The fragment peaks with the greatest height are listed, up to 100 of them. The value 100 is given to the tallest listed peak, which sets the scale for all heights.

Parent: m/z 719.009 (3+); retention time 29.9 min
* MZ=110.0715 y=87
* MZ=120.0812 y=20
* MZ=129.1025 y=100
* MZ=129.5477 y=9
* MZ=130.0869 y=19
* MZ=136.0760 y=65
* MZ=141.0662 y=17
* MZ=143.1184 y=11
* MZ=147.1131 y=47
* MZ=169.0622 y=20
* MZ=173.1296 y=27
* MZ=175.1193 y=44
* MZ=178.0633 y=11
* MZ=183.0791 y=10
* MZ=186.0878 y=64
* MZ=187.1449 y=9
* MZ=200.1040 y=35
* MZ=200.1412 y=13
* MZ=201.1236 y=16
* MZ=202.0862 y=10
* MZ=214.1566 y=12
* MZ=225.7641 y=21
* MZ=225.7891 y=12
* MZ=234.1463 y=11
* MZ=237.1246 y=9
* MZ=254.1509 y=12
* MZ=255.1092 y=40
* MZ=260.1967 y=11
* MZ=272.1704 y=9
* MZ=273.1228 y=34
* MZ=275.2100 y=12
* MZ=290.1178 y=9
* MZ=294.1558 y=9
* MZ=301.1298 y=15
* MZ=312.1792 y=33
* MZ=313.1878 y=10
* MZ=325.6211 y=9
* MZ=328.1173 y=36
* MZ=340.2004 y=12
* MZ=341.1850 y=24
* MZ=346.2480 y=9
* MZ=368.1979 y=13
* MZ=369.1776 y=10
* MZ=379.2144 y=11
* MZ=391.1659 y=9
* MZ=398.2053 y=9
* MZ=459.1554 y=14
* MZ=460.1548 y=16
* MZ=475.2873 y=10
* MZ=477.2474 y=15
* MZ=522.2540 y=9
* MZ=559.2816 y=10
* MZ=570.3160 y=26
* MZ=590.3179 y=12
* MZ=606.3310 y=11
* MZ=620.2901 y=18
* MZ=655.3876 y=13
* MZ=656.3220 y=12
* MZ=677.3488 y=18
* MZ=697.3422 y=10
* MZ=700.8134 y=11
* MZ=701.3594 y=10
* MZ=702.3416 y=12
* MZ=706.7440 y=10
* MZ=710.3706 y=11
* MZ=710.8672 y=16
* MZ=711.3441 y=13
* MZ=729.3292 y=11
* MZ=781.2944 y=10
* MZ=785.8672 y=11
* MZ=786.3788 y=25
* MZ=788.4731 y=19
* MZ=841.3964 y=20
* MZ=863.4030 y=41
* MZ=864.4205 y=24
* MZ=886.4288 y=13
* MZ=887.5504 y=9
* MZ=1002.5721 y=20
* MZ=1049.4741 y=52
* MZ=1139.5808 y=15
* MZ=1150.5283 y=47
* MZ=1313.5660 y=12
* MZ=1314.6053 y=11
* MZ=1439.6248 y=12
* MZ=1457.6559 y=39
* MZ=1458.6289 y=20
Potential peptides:
  ANSLAQLGSYTGEGESDEAKK [confident, 99%]
Mods: none
Theoretical neutral mass: 2154.0077 Da
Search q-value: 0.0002
Explained peaks: y1 +K 147.1131; y2 +K 275.2100; y3 +A 346.2480; y4 +E 475.2873; y5 +D 590.3179; y6 +S 677.3488; y8 +GE 863.4030; y10 +GE 1049.4741; y11 +T 1150.5283; y12 +Y 1313.5660; y13^2+ +S 700.8134; y14 +G 1457.6559; y14^2+ 729.3292; y15^2+ +L 785.8672; b2 +AN 186.0878; b3 +S 273.1228; y1-H2O 129.1025; y1-NH3 130.0869; y14-H2O 1439.6248; y16-NH3^2+ 841.3964; b2-NH3 169.0622; b3-H2O 255.1092; b4-H2O 368.1979; b4-NH3 369.1776; LAQ internal 313.1878; imm Y 136.0760

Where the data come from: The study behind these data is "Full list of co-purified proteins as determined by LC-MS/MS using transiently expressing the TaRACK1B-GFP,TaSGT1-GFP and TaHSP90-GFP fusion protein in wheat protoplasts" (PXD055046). The specimen is from Triticum aestivum. The sample: material: protoplasts; genotype: transient expression of TaSGT1-GFP; treatment: bait TaSGT1-GFP; time: 16 h after transfection; extract: immunoprecipitation eluate. Digested with trypsin. For these spectra the fragmentation method was HCD.